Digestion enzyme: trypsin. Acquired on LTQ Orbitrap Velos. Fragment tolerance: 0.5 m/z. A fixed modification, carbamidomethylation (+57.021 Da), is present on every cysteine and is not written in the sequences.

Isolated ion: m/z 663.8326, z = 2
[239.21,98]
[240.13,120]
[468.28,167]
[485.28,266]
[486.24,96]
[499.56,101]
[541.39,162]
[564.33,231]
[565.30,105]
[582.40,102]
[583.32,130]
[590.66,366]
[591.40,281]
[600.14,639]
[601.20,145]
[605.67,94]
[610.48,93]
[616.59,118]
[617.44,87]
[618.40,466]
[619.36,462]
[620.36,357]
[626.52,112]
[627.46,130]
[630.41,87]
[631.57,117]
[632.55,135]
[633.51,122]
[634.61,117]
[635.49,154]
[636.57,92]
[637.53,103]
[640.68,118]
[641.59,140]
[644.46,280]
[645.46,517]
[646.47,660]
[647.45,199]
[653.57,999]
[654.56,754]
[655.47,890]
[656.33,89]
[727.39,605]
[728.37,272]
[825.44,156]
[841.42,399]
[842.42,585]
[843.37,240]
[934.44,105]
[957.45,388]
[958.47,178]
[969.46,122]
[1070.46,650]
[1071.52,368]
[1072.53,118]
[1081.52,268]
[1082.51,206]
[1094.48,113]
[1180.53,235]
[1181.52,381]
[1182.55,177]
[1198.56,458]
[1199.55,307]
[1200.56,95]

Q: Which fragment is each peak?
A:
564.33  y_5
727.39  y_6 +Y
842.42  y_7 +D
957.45  y_8 +D
1070.46  y_9 +I
1198.56  y_10 +Q
485.28  b_4
934.44  b_8
1081.52  b_9 +F
541.39  b_9++
1180.53  b_10 +V
239.21  b_2-H2O
240.13  b_2-NH3
468.28  b_4-NH3
583.32  b_5-NH3
600.14  y_10++ or b_5
486.24  b_4 iso1
565.30  y_5 iso1
728.37  y_6 iso1
843.37  y_7 iso1
958.47  y_8 iso1
1071.52  y_9 iso1
1082.51  b_9 iso1
1199.55  y_10 iso1

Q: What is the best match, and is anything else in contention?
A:
  KQIDDYGNFVK (secure, 99%)

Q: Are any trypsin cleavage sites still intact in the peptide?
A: Missed cleavage count: 1; located after K1.

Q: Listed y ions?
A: y5, y6, y7, y8, y9 and y10.

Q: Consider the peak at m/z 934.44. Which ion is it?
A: Ion: b_8. m/z: 934.44. Corresponds to the first 8 residues (KQIDDYGN), charge 1+.

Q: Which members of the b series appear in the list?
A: b4, b8, b9 and b10.